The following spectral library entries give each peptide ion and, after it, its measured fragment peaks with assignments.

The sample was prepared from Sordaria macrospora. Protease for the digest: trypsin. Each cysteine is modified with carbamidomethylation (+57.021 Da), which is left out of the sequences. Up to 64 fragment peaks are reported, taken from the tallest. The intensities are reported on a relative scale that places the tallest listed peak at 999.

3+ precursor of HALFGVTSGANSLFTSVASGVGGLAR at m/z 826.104
175.119   65 <y(1)>
187.071   25
202.082   37 <int. NS>
209.103   86 <b(2)>
214.119   27 <int. GVG>
231.113   60 <int. FT-H2O>
246.156   49 <y(2)>
249.123   36 <int. FT>
300.131   39
304.175   45 <b(3)-H2O>
318.146   29
322.187   40 <b(3)>
416.261   98 <y(4)>
417.168   30
469.257   57 <b(4)>
473.284   258 <y(5)>
500.207   29
526.275   30 <b(5)>
563.279   37
571.783   186 <b(12)++>
572.269   96
572.356   58 <y(6)>
597.346   24 <a(6)>
605.816   38
619.819   36
625.344   251 <b(6)>
629.373   419 <y(7)>
702.364   24
705.366   31
708.377   29 <b(7)-H2O>
716.404   583 <y(8)>
726.393   114 <b(7)>
769.417   56
777.880   36
778.392   41
787.442   999 <y(9)>
795.415   40 <b(8)-H2O>
813.425   43 <b(8)>
852.433   100 <b(9)-H2O>
870.444   54 <b(9)>
886.511   280 <y(10)>
941.484   204 <b(10)>
955.520   30
973.540   349 <y(11)>
1015.419   34
1055.530   61 <b(11)>
1056.557   63
1074.589   422 <y(12)>
1124.552   590 <b(12)-H2O>
1142.559   251 <b(12)>
1203.656   59 <y(13)-H2O>
1219.477   49
1221.657   422 <y(13)>
1227.638   30
1237.630   324 <b(13)-H2O>
1255.640   349 <b(13)>
1335.721   24
1385.691   65 <b(14)-NH3>
1402.694   57
1402.716   58 <b(14)>
1403.717   80 <b(14) iso1>
1503.754   74 <b(15)>
1572.771   32 <b(16)-H2O>
1573.774   35 <b(16)-NH3>
How sure: confident